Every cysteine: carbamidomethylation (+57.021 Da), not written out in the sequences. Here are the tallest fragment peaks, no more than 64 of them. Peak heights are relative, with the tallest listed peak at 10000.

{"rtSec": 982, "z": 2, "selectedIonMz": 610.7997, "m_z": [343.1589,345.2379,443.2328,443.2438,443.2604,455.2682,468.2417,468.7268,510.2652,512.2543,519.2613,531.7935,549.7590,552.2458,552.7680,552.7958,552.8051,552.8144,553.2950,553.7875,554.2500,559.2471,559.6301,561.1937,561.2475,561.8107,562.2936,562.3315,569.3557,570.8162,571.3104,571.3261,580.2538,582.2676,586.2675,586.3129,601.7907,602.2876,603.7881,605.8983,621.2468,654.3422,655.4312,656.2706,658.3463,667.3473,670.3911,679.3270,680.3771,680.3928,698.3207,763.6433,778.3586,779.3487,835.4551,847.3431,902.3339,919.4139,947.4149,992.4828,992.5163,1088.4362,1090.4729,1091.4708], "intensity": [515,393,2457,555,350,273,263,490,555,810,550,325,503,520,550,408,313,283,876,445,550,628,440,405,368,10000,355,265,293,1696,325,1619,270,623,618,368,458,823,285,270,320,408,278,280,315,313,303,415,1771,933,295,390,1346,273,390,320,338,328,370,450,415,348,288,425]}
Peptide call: LGGGGLRS(+79.97)PGGGR (90%)
Mods: phosphorylation on S8
Theoretical neutral mass: 1219.5823 Da
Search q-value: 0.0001
Protein match: RNA-binding protein MEX3A (MEX3A, A1L020)
Location: 455-467
Species: Homo sapiens
Observed mass: 1219.585 Da
Order not shown by the fragments: G5-L6, R7-S8, P9-R13
Explained peaks: 443.2328 is y(5); 455.2682 is b(6); 468.7268 is y(9)++; 512.2543 is y(6)-H3PO4; 554.2500 is y(12)++; 561.8107 is p-H3PO4++; 601.7907 is p-H2O++; 602.2876 is p-NH3++; 680.3771 is b(8)-H3PO4; 778.3586 is b(8); 919.4139 is y(9)-NH3; 1090.4729 is y(12)-NH3

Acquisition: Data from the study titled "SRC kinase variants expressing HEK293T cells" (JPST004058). The biological source of the sample is Homo sapiens. Conditions of this sample: strain: HEK293T; material: cell lysate; extract: TiO2 phosphopeptide enrichment; genotype: GFP only (control). Protease for the digest: trypsin.